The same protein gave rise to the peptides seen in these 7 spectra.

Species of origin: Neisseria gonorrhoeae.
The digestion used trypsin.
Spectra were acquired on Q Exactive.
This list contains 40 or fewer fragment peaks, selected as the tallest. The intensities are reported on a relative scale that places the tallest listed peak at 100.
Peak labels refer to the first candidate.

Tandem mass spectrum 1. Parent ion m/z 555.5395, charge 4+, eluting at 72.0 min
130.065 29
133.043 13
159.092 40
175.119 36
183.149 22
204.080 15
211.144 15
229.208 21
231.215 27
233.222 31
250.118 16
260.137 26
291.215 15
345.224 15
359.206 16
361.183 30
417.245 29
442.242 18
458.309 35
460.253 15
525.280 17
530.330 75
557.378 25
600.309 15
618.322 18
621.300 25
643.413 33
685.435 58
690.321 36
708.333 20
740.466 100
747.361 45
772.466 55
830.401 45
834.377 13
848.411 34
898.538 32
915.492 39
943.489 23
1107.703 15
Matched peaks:
  133.043 immonium C(cam)
  175.119 y1
  183.149 int(PI-CO)
  211.144 int(PI)
  260.137 b1
  359.206 b2
  417.245 y3
  442.242 b3-H2O
  460.253 b3
  530.330 y4
  600.309 b5-H2O
  618.322 b5
  643.413 y5
  740.466 y6
  747.361 b6
  830.401 b7-H2O
  848.411 b7
  898.538 y8
  943.489 b8-H2O
Proposed peptides:
  (+144.10)-DVTTGETLC(+57.02)AESAPIILER	99%
Apparently also in the isolation window: (+144.10)-SEPYSWSGAVLVAR (3+), giving y3 345.224, b2 361.183, y4 458.309, y5 557.378, b4 621.300, y7 685.435, b5 708.333, y8 772.466

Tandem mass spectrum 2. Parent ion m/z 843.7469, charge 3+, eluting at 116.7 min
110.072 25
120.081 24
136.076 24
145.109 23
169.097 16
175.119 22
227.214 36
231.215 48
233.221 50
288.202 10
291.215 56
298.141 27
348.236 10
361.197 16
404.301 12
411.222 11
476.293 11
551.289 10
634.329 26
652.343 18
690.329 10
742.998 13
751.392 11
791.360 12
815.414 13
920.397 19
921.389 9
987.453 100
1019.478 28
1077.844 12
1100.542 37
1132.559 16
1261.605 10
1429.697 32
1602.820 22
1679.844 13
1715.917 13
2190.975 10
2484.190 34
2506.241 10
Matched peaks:
  120.081 immonium F
  136.076 immonium Y
  145.109 intact tag
  169.097 int(PA)
  175.119 y1
  298.141 int(PAE)
  361.197 y2
  411.222 int(IPAE)
  551.289 b4
  634.329 b5-H2O
  652.343 b5
  690.329 y5
  791.360 y6
  815.414 b6
  920.397 y7
  987.453 b8
  1019.478 y8
  1100.542 b9
  1132.559 y9
  1261.605 y10
  1429.697 y12
Proposed peptides:
  (+144.10)-GTTFTYGDIPAELVETAEEWR	99%

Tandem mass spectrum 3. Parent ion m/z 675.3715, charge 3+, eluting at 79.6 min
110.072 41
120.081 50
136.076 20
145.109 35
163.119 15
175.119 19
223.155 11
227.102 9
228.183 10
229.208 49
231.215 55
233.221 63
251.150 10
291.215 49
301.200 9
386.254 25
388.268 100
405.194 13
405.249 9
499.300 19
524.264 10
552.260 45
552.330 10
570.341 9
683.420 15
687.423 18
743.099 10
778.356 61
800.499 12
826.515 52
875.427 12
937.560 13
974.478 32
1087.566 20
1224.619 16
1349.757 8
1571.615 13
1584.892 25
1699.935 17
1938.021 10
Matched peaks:
  110.072 immonium H
  120.081 immonium F
  145.109 intact tag
  223.155 int(IH-CO)
  227.102 int(PE)
  251.150 int(IH)
  291.215 y1
  388.268 y2
  405.194 b2
  499.300 y3-H2O
  524.264 a3
  552.260 b3
  778.356 b5
  800.499 y6
  937.560 y7
  974.478 b7
  1087.566 b8
  1224.619 b9
Proposed peptides:
  (+144.10)-MEFPEPVIHIAVEPK(+144.10)	90%

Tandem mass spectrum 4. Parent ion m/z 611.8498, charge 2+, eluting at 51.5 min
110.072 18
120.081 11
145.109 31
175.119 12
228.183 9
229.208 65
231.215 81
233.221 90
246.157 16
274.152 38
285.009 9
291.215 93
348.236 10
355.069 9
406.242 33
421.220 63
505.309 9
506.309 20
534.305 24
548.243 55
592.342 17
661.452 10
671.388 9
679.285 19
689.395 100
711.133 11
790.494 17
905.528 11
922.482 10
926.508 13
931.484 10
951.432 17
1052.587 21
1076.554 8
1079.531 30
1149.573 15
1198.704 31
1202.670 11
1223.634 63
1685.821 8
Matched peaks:
  120.081 immonium F
  145.109 intact tag
  246.157 a1
  274.152 b1
  291.215 y1
  406.242 y2
  421.220 b2
  505.309 y3
  506.309 a3
  534.305 b3
  592.342 y4
  671.388 y5-H2O
  689.395 y5
Proposed peptides:
  (+144.10)-EFIPSVDK(+144.10)	99%
Apparently also in the isolation window: (+144.10)-SSGGDMVFDETLK(+144.10)R (3+), giving y1 175.119, b5 548.243, y4 661.452, b6 679.285, y5 790.494, y7 1052.587

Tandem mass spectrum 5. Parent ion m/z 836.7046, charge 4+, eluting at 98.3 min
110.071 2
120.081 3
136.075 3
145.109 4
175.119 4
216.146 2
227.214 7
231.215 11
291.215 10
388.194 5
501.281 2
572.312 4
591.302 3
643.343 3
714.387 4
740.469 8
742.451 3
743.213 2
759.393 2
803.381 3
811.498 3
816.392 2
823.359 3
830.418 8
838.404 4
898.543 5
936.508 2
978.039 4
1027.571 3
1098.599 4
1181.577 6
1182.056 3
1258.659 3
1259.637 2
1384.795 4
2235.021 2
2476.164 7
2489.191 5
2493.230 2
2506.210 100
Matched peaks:
  145.109 intact tag
  175.119 y1
  216.146 b1
  388.194 b3
  501.281 b4
  572.312 b5
  643.343 b6
  714.387 b7
  740.469 y6
  742.451 b13 2+
  811.498 y7
  898.543 y8
  936.508 b17 2+
  978.039 b18-H2O 2+
  1027.571 y9
  1098.599 y10
  1258.659 y11
  1384.795 b12
Proposed peptides:
  (+144.10)-AGDIAAAIGLK(+144.10)DVTTGETLC(+57.02)AESAPIILER	99%

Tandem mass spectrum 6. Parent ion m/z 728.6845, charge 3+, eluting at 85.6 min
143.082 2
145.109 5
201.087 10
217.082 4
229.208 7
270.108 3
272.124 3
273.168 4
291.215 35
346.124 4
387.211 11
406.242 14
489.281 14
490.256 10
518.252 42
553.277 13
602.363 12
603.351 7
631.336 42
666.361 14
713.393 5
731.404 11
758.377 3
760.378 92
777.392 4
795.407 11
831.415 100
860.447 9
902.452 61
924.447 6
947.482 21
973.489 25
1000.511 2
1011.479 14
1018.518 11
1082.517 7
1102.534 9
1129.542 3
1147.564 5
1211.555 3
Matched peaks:
  143.082 int(AA)
  145.109 intact tag
  201.087 int(EA)
  217.082 int(SE)
  272.124 int(EAA)
  273.168 b1
  291.215 y1
  346.124 int(SEE)
  387.211 b2
  406.242 y2
  489.281 y3-CH4SO
  490.256 a3
  518.252 b3
  553.277 y3
  602.363 y4-CH4SO
  631.336 b4
  666.361 y4
  731.404 y5-CH4SO
  760.378 b5
  777.392 y5-H2O
  795.407 y5
  831.415 b6
  860.447 y6-CH4SO
  902.452 b7
  924.447 y6
  947.482 y7-CH4SO
  973.489 b8
  1011.479 y7
  1018.518 y8-CH4SO
  1082.517 y8
  1102.534 b9
  1147.564 y9-CH4SO
  1211.555 y9
Proposed peptides:
  (+144.10)-QNMIEAAAEASEELM(+15.99)DK(+144.10)	99%

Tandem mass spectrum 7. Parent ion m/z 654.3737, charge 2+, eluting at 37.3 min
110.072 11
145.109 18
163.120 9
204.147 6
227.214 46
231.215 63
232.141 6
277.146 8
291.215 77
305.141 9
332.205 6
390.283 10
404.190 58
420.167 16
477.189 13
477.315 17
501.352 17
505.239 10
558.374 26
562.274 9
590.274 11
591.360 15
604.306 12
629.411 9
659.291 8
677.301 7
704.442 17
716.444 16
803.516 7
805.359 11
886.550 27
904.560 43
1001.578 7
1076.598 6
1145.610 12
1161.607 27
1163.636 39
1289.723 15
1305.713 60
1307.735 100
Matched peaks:
  145.109 intact tag
  204.147 a1
  232.141 b1
  291.215 y1
  390.283 y2
  404.190 b3
  477.315 y3
  505.239 b4
  591.360 y4
  604.306 b5
  704.442 y5
  803.516 y6
  886.550 y7-H2O
  904.560 y7
  1001.578 y8-H2O
  1076.598 y9
  1307.735 p
Proposed peptides:
  (+144.10)-SGDTVLNSVK(+144.10)	99%

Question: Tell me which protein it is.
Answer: Elongation factor G (fusA, Q5F5S3).

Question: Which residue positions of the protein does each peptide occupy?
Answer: GTTFTYGDIPAELVETAEEWR (199-219), QNMIEAAAEASEELMDK (220-236), SGDTVLNSVK (344-353), AGDIAAAIGLKDVTTGETLCAESAPIILER (378-407), DVTTGETLCAESAPIILER (389-407), MEFPEPVIHIAVEPK (408-422), EFIPSVDK (544-551).

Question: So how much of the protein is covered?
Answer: They account for 101 of the protein's 701 residues (14%).